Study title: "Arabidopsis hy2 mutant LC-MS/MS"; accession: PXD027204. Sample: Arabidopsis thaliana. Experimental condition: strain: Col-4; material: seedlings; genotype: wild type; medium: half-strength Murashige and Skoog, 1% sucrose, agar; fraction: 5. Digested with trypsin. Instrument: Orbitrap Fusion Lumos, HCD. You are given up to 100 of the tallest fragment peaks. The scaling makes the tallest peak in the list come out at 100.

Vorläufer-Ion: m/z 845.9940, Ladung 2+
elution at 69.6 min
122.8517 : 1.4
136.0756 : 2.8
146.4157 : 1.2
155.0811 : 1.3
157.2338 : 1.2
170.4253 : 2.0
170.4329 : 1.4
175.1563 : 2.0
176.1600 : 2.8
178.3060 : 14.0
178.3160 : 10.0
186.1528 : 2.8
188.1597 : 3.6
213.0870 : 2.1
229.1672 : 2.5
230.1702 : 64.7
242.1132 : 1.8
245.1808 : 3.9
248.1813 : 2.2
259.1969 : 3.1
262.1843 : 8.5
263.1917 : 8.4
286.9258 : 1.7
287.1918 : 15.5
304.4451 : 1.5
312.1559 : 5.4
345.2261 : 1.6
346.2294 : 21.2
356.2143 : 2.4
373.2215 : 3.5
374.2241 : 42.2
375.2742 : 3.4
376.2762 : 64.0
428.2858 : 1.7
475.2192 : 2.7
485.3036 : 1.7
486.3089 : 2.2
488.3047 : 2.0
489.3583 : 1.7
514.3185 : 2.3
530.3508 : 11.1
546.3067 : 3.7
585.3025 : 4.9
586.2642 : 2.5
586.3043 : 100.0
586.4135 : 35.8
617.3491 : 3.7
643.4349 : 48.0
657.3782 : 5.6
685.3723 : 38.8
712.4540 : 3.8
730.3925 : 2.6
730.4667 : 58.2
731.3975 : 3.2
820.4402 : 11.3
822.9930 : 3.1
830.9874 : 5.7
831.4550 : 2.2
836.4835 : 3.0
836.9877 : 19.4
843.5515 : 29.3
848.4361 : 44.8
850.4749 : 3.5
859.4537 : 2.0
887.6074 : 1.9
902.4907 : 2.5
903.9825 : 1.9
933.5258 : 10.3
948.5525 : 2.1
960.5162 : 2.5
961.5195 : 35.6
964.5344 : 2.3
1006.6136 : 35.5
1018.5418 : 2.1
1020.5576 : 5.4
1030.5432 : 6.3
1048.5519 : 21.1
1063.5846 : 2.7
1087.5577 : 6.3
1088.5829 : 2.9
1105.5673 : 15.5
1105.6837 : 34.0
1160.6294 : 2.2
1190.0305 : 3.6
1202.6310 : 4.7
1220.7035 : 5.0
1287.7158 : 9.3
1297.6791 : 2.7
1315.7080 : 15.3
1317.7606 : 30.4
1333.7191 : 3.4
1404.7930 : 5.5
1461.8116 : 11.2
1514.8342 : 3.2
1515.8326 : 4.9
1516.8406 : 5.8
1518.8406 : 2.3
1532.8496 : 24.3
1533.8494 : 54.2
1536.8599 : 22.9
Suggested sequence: (+229.16)-GSPDVYLSGPIK(+229.16)
Confidence: 99%
Mods: a TMT 6/10/11-plex tag on the N-terminus and a TMT 6/10/11-plex tag on K12
Elemental formula: C72[13C]8H129N15[15N]2O22
Theoretical neutral mass: 1689.9707 Da
Cleavages seen: 11 of 11
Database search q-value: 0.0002
Measured neutral mass: 1689.973 Da
Stretches of unproven order: none
Peak annotations:
- b4, 586.3043
- cleaved tag, 230.1702
- y1, 376.2762
- y5, 730.4667
- y4, 643.4349
- b6, 848.4361
- b2, 374.2241
- b5, 685.3723
- y3, 586.4135
- b7, 961.5195
- y7, 1006.6136
- y8, 1105.6837
- y10, 1317.7606
- y6, 843.5515
- a2, 346.2294
- b8, 1048.5519
- precursor-H2O++, 836.9877
- b1, 287.1918
- b9, 1105.5673
- b11, 1315.7080
- a6, 820.4402
- a7, 933.5258
- a11, 1287.7158
- b9-H2O, 1087.5577
- b8-H2O, 1030.5432
- a5, 657.3782
- y11, 1404.7930
- a8, 1020.5576
- internal PDV, 312.1559
- y9, 1220.7035
- b10, 1202.6310
- y5-H2O, 712.4540
- a1, 259.1969
- Y immonium, 136.0756
- internal PDVY, 475.2192
- b2-H2O, 356.2143
- internal PD, 213.0870
- internal SGP, 242.1132
- y2, 489.3583
- internal GP, 155.0811